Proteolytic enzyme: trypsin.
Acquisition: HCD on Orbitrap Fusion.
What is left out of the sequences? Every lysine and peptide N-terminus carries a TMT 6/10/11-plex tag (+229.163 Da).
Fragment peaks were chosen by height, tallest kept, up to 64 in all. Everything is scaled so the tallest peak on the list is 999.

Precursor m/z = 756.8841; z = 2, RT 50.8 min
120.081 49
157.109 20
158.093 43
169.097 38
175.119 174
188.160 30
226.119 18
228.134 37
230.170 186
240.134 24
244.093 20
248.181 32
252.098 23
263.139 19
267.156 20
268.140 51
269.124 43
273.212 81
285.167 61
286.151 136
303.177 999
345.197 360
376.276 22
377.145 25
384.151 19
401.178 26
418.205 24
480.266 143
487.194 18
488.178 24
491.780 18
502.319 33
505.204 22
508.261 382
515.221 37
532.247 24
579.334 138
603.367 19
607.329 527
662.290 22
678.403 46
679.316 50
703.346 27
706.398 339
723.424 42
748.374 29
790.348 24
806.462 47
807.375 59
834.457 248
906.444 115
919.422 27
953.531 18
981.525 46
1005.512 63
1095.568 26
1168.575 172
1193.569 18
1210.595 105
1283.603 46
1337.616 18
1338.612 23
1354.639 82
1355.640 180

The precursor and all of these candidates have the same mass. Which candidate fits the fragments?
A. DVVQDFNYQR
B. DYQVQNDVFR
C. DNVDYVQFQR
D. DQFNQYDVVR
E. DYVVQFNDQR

E

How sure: confident, 99%
What each peak is: y1 (175.119); y2 (303.177); y3 (418.205); y4 (532.247); y5 (679.316); y6 (807.375); y7 (906.444); y8 (1005.512); y9 (1168.575); b1 (345.197); b2 (508.261); b3 (607.329); b4 (706.398); b5 (834.457); b6 (981.525); b7 (1095.568); b8 (1210.595); y1-H2O (157.109); y1-NH3 (158.093); y2-H2O (285.167); y2-NH3 (286.151); y3-NH3 (401.178); y4-NH3 (515.221); y5-NH3 (662.290); y6-NH3 (790.348); b8-NH3 (1193.569); a2 (480.266); a3 (579.334); a4 (678.403); a5 (806.462); a6 (953.531); p-NH3^2+ (748.374); int VQ (228.134); int DQ (244.093); int YV (263.139); int FND (377.145); int QFND (505.204); immonium F (120.081); intact tag (230.170)